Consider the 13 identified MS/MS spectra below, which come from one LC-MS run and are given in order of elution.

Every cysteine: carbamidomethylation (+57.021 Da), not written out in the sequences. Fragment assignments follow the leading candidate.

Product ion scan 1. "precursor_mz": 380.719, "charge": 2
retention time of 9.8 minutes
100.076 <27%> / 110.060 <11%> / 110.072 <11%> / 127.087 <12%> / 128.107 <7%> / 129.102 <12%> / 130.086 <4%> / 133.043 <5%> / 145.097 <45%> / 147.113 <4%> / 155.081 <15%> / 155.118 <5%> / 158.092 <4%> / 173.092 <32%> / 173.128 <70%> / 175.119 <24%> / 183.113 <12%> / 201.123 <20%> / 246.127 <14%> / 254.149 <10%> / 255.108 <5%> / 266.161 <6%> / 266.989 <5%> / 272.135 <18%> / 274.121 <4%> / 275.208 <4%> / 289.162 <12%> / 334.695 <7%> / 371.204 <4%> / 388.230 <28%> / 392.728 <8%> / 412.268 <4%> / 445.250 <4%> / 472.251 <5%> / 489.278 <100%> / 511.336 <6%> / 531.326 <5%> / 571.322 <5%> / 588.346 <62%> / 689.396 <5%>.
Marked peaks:
  175.119 y1
  289.162 y2
  388.230 y3
  489.278 y4
  588.346 y5
  689.396 y6
  173.092 b2
  158.092 y1-NH3
  272.135 y2-NH3
  371.204 y3-NH3
  472.251 y4-NH3
  571.322 y5-NH3
  155.081 b2-H2O
  254.149 b3-H2O
  145.097 a2
  173.128 internal TV-CO
  183.113 internal TV-H2O
  201.123 internal TV
Possible sequences:
1) ATVTVNR (confidence 0.99)

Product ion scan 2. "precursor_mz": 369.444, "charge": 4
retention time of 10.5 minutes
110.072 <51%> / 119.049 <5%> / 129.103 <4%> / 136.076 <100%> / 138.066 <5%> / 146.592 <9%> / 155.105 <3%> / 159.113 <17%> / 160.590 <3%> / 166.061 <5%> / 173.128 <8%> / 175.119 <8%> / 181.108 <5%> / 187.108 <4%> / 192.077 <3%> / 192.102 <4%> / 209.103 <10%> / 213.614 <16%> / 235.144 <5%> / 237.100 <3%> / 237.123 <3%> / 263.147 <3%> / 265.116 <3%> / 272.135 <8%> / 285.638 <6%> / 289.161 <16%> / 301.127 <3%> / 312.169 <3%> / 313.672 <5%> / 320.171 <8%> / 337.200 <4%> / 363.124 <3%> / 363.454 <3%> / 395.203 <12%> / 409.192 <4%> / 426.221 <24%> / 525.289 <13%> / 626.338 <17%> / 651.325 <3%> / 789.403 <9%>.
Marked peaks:
  175.119 y1
  289.161 y2
  426.221 y3
  213.614 y3^2+
  525.289 y4
  263.147 y4^2+
  626.338 y5
  313.672 y5^2+
  789.403 y6
  395.203 y6^2+
  337.200 b3
  272.135 y2-NH3
  409.192 y3-NH3
  320.171 b3-NH3
  160.590 b3-NH3^2+
  285.638 b5-NH3^2+
  159.113 internal SV-CO
  181.108 internal AH-CO
  187.108 internal SV
  209.103 internal AH
  237.123 internal YT-CO
  265.116 internal YT
  301.127 internal HY
  110.072 immonium H
  136.076 immonium Y
Possible sequences:
1) KAHYSVYTVHNR (confidence 0.99)

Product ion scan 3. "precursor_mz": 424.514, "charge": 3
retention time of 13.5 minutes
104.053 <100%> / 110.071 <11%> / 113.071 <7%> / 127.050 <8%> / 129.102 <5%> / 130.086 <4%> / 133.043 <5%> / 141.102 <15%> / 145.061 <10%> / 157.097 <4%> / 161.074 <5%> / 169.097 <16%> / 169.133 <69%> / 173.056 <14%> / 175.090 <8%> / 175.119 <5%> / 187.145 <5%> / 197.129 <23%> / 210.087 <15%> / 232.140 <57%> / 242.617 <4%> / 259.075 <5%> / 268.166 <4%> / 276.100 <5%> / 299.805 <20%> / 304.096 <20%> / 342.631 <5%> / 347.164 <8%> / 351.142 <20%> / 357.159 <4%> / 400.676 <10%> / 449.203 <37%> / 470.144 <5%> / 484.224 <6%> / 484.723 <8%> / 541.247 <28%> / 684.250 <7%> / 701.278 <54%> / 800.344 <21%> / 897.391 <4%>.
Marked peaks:
  175.119 y1
  232.140 y2
  347.164 y3
  484.224 y4
  242.617 y4^2+
  541.247 y5
  701.278 y6
  351.142 y6^2+
  800.344 y7
  400.676 y7^2+
  897.391 y8
  449.203 y8^2+
  484.723 y9^2+
  173.056 b2
  304.096 b3
  684.250 y6-NH3
  342.631 y6-NH3^2+
  145.061 a2
  276.100 a3
  141.102 internal AP-CO
  169.097 internal AP
  169.133 internal PV-CO
  197.129 internal PV
  268.166 internal APV
  357.159 internal PVC
  470.144 internal CGHD
  104.053 immonium M
  110.071 immonium H
  133.043 immonium C(cam)
Possible sequences:
1) DGMAPVCGHDGR (confidence 0.99)

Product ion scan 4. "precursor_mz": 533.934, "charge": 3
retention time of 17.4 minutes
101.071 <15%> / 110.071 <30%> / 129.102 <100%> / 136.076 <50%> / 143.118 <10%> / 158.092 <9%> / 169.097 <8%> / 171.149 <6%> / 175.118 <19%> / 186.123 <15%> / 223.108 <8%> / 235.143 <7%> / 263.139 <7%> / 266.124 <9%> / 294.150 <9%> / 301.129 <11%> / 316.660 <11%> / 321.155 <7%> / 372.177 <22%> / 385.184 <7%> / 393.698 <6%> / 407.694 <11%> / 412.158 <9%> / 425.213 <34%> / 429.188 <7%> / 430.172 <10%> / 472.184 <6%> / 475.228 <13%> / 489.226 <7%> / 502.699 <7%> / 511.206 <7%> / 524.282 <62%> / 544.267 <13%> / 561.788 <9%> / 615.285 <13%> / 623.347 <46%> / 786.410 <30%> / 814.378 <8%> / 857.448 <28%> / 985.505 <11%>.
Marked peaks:
  175.118 y1
  425.213 y3
  524.282 y4
  623.347 y5
  786.410 y6
  857.448 y7
  985.505 y8
  561.788 y9^2+
  186.123 b2
  615.285 b5
  372.177 b6^2+
  814.378 b7
  407.694 b7^2+
  489.226 b8^2+
  158.092 y1-NH3
  321.155 y2-NH3
  169.097 b2-NH3
  235.143 internal YV-CO
  263.139 internal YV
  266.124 internal HQ
  301.129 internal YH
  412.158 internal EYH-H2O
  429.188 internal YHQ
  430.172 internal EYH
  101.071 immonium Q
  110.071 immonium H
  136.076 immonium Y
Possible sequences:
1) GKEYHQAYVVSYR (confidence 0.99)

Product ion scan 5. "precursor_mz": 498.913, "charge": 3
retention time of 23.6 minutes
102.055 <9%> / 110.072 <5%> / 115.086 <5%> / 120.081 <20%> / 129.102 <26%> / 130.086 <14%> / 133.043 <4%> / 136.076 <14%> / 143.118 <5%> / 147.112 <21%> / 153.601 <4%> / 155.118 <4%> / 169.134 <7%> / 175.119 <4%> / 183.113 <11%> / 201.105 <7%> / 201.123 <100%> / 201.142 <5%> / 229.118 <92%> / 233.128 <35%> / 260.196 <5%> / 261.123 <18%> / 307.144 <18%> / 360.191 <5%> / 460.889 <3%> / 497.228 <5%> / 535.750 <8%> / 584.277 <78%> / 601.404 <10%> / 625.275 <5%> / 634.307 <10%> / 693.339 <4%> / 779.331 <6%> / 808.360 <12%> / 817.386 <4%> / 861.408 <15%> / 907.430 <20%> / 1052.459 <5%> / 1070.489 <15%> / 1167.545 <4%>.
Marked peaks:
  147.112 y1
  307.144 y2
  693.339 y5
  808.360 y6
  907.430 y7
  1070.489 y8
  535.750 y8^2+
  1167.545 y9
  584.277 y9^2+
  229.118 b2
  129.102 y1-H2O
  130.086 y1-NH3
  201.123 a2
  233.128 internal PY-CO
  261.123 internal PY
  360.191 internal VPY
  102.055 immonium E
  133.043 immonium C(cam)
  136.076 immonium Y
Possible sequences:
1) VEVPYVDRTECK (confidence 0.99)

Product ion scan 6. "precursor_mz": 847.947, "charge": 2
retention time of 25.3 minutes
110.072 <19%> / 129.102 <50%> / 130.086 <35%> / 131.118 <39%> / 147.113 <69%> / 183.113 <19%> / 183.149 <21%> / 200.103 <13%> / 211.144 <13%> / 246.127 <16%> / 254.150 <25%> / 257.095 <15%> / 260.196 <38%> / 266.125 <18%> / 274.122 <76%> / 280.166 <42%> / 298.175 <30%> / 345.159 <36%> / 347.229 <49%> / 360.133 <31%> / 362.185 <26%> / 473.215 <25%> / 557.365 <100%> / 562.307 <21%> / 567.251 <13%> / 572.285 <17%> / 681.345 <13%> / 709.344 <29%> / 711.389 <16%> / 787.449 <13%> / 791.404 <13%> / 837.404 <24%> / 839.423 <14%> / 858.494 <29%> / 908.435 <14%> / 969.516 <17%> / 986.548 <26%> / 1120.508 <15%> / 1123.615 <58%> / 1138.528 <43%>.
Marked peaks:
  147.113 y1
  260.196 y2
  347.229 y3
  557.365 y5
  787.449 y7
  858.494 y8
  986.548 y9
  1123.615 y10
  562.307 y10^2+
  711.389 y13^2+
  791.404 y14^2+
  274.122 b2
  345.159 b3
  473.215 b4
  572.285 b5
  709.344 b6
  837.404 b7
  908.435 b8
  1138.528 b10
  129.102 y1-H2O
  130.086 y1-NH3
  969.516 y9-NH3
  1120.508 b10-H2O
  246.127 a2
  681.345 a6
  183.149 internal PL-CO
  200.103 internal AQ
  211.144 internal PL
  266.125 internal HQ
  280.166 internal PLS-H2O
  298.175 internal PLS
  360.133 internal CAQ
  110.072 immonium H
Possible sequences:
1) LCAQVHQATEPLSLK (confidence 0.99)

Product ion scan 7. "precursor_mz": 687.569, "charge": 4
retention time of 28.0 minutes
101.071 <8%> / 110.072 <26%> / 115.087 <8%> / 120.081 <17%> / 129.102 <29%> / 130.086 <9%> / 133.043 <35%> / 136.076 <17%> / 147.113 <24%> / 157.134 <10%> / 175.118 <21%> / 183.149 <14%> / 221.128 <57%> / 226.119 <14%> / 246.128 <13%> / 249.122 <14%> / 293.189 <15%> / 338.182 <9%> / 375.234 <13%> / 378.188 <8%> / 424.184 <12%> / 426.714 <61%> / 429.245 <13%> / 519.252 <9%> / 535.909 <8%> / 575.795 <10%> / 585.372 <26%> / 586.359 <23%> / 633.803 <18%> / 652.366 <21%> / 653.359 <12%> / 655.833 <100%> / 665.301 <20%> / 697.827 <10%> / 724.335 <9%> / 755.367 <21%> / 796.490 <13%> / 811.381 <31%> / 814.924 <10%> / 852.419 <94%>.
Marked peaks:
  147.113 y1
  429.245 y4
  755.367 y7
  378.188 y7^2+
  852.419 y8
  426.714 y8^2+
  519.252 b8^2+
  575.795 b9^2+
  697.827 b11^2+
  129.102 y1-H2O
  130.086 y1-NH3
  338.182 internal SHI
  424.184 internal PPDN
  101.071 immonium Q
  110.072 immonium H
  133.043 immonium C(cam)
Possible sequences:
1) KWSHIPQCIDENNCIPPDNPNAK (confidence 0.90)

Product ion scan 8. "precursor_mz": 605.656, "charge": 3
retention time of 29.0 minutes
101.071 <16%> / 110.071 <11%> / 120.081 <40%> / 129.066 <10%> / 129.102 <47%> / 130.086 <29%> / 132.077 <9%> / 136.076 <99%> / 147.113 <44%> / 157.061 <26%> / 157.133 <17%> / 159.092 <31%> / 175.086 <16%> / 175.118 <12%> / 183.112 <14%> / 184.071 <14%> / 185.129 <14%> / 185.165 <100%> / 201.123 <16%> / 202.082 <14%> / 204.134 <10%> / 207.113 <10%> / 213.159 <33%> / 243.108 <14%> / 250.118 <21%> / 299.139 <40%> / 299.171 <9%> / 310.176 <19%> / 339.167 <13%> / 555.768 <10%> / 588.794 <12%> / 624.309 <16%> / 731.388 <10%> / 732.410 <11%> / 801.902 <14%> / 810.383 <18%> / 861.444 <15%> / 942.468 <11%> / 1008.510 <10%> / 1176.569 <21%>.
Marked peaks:
  147.113 y1
  310.176 y2
  942.468 y9
  1176.569 y11
  588.794 y11^2+
  801.902 y15^2+
  213.159 b2
  129.102 y1-H2O
  130.086 y1-NH3
  185.165 a2
  157.133 internal AL-CO
  185.129 internal AL
  243.108 internal NQ
  299.171 internal ALN
  101.071 immonium Q
  110.071 immonium H
  120.081 immonium F
  136.076 immonium Y
Possible sequences:
1) LVALNQPHTGNFGGVYK (confidence 0.90)

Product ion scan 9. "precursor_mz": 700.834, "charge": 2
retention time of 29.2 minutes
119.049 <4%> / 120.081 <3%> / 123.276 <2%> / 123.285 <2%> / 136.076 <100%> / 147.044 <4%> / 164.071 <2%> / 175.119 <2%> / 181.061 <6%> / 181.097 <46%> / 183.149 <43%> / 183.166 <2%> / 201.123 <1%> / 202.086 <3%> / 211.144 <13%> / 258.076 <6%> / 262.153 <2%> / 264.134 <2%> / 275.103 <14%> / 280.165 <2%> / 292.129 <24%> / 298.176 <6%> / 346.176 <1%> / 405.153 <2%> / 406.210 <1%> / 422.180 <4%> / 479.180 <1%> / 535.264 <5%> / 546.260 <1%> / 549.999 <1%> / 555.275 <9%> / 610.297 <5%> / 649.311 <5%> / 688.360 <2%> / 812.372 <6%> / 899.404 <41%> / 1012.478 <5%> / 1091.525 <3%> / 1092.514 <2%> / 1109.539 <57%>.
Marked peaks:
  175.119 y1
  262.153 y2
  422.180 y3
  535.264 y4
  649.311 y5
  812.372 y6
  899.404 y7
  1109.539 y9
  555.275 y9^2+
  292.129 b2
  405.153 y3-NH3
  1091.525 y9-H2O
  1092.514 y9-NH3
  610.297 y10-H2O^2+
  275.103 b2-NH3
  264.134 a2
  183.149 internal PI-CO
  201.123 internal IS
  211.144 internal PI
  280.165 internal PIS-H2O
  298.176 internal PIS
  136.076 immonium Y
Possible sequences:
1) YQPISYNLCSR (confidence 0.99)

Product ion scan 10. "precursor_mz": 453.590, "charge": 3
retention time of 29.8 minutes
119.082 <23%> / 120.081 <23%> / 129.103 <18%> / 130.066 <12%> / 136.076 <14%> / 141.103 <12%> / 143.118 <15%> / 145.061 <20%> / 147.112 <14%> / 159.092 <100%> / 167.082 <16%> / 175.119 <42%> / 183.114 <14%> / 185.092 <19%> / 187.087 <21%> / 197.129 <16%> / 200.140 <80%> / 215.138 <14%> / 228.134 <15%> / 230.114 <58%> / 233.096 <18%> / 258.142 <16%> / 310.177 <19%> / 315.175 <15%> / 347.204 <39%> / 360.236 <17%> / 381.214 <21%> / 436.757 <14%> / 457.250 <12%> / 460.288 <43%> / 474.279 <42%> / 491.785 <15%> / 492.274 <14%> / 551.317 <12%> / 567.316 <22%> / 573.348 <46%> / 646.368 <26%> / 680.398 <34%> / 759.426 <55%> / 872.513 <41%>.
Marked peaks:
  175.119 y1
  360.236 y3
  474.279 y4
  573.348 y5
  759.426 y6
  872.513 y7
  436.757 y7^2+
  551.317 y9^2+
  145.061 b2
  258.142 b3
  457.250 y4-NH3
  492.274 y8-NH3^2+
  197.129 internal LT-H2O
  215.138 internal LT
  230.114 internal TQ
  159.092 immonium W
Possible sequences:
1) SGLTQLWVNGKR (confidence 0.99)

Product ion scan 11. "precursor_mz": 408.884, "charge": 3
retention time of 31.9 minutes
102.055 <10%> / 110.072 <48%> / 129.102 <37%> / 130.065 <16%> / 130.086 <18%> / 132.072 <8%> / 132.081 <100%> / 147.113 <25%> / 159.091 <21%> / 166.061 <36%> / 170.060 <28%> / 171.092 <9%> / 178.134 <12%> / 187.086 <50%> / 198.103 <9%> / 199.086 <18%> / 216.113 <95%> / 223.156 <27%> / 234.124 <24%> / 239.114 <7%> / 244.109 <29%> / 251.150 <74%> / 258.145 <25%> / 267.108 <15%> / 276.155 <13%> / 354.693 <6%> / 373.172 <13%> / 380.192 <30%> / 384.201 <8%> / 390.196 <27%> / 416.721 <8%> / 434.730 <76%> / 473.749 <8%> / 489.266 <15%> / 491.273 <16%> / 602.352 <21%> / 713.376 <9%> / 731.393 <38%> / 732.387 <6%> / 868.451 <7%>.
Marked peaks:
  147.113 y1
  276.155 y2
  390.196 y3
  489.266 y4
  602.352 y5
  731.393 y6
  868.451 y7
  434.730 y7^2+
  491.273 y8^2+
  244.109 b2
  129.102 y1-H2O
  130.086 y1-NH3
  258.145 y2-H2O
  373.172 y3-NH3
  187.086 y3-NH3^2+
  713.376 y6-H2O
  216.113 a2
  223.156 internal LH-CO
  239.114 internal HE-CO
  251.150 internal LH
  267.108 internal HE
  380.192 internal LHE
  102.055 immonium E
  110.072 immonium H
  159.091 immonium W
Possible sequences:
1) GWLHELVNEK (confidence 0.99)

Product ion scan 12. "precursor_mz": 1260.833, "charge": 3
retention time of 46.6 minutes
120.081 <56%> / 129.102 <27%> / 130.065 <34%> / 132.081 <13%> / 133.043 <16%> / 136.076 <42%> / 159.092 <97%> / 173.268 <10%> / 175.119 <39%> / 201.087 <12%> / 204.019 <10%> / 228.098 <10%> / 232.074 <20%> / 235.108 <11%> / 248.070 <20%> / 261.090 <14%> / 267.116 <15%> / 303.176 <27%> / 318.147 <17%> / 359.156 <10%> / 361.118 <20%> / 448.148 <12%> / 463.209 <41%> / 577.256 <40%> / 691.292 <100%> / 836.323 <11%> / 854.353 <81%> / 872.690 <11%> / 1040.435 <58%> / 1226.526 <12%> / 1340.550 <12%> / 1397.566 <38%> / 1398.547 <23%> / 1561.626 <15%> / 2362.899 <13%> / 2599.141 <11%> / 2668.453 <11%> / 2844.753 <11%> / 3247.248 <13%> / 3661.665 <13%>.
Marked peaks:
  175.119 y1
  303.176 y2
  463.209 y3
  577.256 y4
  691.292 y5
  854.353 y6
  1040.435 y7
  1226.526 y8
  1340.550 y10
  1397.566 y11
  235.108 b2
  318.147 b3-H2O
  201.087 internal AE
  232.074 internal CA
  248.070 internal SC
  261.090 internal EM
  359.156 internal DKD
  361.118 internal CAE
  448.148 internal ESCA
  120.081 immonium F
  133.043 immonium C(cam)
  136.076 immonium Y
  159.092 immonium W
Possible sequences:
1) FSTFDKDNDQWEESCAEMYGGGWWYNNCQR (confidence 0.90)

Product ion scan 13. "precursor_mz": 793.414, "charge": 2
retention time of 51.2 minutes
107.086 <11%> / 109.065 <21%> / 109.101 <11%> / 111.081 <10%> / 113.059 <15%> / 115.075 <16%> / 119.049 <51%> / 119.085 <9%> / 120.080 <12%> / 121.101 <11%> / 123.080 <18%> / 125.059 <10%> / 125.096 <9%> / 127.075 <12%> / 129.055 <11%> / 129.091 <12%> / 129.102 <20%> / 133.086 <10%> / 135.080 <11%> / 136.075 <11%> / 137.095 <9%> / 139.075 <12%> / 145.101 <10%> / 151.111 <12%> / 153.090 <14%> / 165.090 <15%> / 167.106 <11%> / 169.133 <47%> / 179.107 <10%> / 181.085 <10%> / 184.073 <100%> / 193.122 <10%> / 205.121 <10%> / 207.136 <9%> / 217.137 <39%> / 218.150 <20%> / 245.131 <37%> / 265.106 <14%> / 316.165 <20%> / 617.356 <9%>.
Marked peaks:
  218.150 y2
  617.356 y6
  245.131 b2
  316.165 b3
  217.137 a2
  120.080 immonium F
  136.075 immonium Y
Possible sequences:
1) LMAFYETISQAIKA (confidence 0.90)

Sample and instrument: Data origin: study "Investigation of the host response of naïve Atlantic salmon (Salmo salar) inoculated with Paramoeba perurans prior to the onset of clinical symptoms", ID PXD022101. Origin (species): Salmo salar. The sample: material: blood serum. Protein cleavage by trypsin. Instrument: Q Exactive (fragmentation by HCD).